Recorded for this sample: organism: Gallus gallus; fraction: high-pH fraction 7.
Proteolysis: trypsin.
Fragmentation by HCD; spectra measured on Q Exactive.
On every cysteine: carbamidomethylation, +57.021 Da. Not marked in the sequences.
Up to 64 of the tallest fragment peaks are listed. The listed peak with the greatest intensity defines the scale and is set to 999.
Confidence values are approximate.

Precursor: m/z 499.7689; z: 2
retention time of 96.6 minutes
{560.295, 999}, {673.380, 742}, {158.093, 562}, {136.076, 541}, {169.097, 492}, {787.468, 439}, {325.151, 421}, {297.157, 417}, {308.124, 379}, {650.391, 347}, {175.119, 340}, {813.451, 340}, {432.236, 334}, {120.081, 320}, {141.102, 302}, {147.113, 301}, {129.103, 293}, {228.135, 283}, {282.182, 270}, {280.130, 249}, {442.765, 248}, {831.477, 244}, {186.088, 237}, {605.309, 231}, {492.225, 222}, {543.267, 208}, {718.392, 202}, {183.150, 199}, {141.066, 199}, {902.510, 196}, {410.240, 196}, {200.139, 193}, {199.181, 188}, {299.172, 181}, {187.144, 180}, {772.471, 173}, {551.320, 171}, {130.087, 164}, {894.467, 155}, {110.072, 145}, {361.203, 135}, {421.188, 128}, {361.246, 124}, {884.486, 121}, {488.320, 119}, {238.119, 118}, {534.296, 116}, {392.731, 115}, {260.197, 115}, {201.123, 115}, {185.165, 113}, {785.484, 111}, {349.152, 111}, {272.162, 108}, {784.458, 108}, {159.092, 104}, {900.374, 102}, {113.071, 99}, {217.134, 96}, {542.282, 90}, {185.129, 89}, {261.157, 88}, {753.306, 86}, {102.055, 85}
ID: NAYVW[+3.9949]TLK
ID confidence: 90%
Other candidates: none close
Calculated mass: 997.5233 Da
Intensity explained: 24%
Bonds covered: 7 of 7
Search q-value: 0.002
Measured neutral mass: 997.523 Da
Fragment annotation: 147.113 y1; 260.197 y2; 361.246 y3; 551.320 y4; 650.391 y5; 813.451 y6; 884.486 y7; 186.088 b2; 349.152 b3; 129.103 y1-H2O; 130.087 y1-NH3; 534.296 y4-NH3; 158.093 a2; 136.076 Y immonium; 159.092 W immonium